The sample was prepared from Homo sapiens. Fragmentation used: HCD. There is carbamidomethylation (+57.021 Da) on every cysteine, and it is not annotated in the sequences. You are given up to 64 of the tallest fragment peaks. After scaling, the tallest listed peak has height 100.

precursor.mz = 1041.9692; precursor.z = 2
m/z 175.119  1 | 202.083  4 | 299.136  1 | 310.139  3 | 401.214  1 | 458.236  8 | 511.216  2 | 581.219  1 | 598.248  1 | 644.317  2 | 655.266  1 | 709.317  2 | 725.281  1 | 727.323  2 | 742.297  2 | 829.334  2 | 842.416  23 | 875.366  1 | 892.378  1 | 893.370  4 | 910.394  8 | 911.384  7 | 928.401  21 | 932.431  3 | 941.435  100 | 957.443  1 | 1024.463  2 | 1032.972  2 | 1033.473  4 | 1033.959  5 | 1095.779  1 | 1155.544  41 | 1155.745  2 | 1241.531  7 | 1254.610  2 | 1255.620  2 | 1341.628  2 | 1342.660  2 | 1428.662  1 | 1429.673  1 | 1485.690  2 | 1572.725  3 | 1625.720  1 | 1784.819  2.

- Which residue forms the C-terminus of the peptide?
  Arginine (R)

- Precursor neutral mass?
  It comes to 2081.924 Da, via (m/z − 1.00728) × 2.

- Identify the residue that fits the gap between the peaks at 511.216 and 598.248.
  Peak-to-peak difference 87.032; matches serine (S), residue mass 87.032.

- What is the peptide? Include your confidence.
  SNPPDSGSSVPTDPTWGPER
Posterior probability: 0.99
Other possibilities: none close

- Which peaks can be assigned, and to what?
  175.119 y1 | 202.083 b2 | 299.136 b3 | 310.139 internal PPD | 401.214 y3 | 458.236 y4 | 511.216 b5 | 581.219 b6-NH3 | 598.248 b6 | 644.317 y5 | 655.266 b7 | 725.281 b8-NH3 | 742.297 b8 | 829.334 b9 | 842.416 y7 | 910.394 b10-H2O | 911.384 b10-NH3 | 928.401 b10 | 932.431 y18-H2O 2+ | 941.435 y18 2+ | 957.443 y8 | 1032.972 precursor-H2O 2+ | 1033.473 precursor-H2O 2+ isotope | 1155.544 y10 | 1241.531 b13 | 1254.610 y11 | 1255.620 y11 isotope | 1428.662 y13 | 1429.673 y13 isotope | 1485.690 y14 | 1572.725 y15 | 1625.720 b16 | 1784.819 y17